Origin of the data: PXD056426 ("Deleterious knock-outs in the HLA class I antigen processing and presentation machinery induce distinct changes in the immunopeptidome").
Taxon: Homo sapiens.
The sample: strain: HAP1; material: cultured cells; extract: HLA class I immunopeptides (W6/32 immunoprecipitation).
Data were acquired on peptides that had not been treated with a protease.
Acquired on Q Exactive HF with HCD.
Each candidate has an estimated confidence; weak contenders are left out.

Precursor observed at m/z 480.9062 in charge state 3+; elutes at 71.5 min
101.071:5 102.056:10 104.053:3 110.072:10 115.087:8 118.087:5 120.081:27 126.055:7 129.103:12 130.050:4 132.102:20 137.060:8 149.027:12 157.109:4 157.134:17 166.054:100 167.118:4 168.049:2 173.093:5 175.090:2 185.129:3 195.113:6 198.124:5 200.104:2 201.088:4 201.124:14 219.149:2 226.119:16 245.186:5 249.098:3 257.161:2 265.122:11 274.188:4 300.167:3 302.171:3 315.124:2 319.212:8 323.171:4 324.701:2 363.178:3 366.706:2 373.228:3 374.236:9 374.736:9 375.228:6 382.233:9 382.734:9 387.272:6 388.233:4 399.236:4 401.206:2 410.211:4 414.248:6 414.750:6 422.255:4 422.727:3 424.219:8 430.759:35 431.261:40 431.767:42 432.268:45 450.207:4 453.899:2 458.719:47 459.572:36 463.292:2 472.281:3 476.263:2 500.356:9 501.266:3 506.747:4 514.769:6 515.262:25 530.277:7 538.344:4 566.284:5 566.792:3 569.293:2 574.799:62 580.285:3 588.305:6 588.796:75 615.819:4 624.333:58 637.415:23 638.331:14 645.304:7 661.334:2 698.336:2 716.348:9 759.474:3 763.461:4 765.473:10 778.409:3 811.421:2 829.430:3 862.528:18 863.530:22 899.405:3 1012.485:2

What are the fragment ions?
[(166.05, "y1"), (265.12, "y2"), (530.28, "b4"), (645.30, "b5"), (401.21, "b6++"), (458.72, "b7++"), (515.26, "b8++"), (588.80, "b9++"), (638.33, "b10++"), (201.12, "y2-CH4SO"), (899.41, "b7-NH3"), (450.21, "b7-NH3++"), (1012.49, "b8-NH3"), (506.75, "b8-NH3++"), (580.29, "b9-NH3++"), (459.57, "p-CH4SO+++"), (102.06, "immonium E"), (104.05, "immonium M"), (120.08, "immonium F")]

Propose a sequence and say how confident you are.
{"RMLEDRDLFVM[Oxidation]": "very strong, 99%"}

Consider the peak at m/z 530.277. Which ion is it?
m/z: 530.277 | Ion: b4 | Description: the first 4 residues (RMLE), charge 1+

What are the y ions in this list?
y1 and y2.

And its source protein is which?
Eukaryotic translation initiation factor 3 subunit A (EIF3A, Q14152), residues 752 to 762.

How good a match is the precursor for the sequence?
m/z (calc) = 480.9040; error = +4.6 ppm.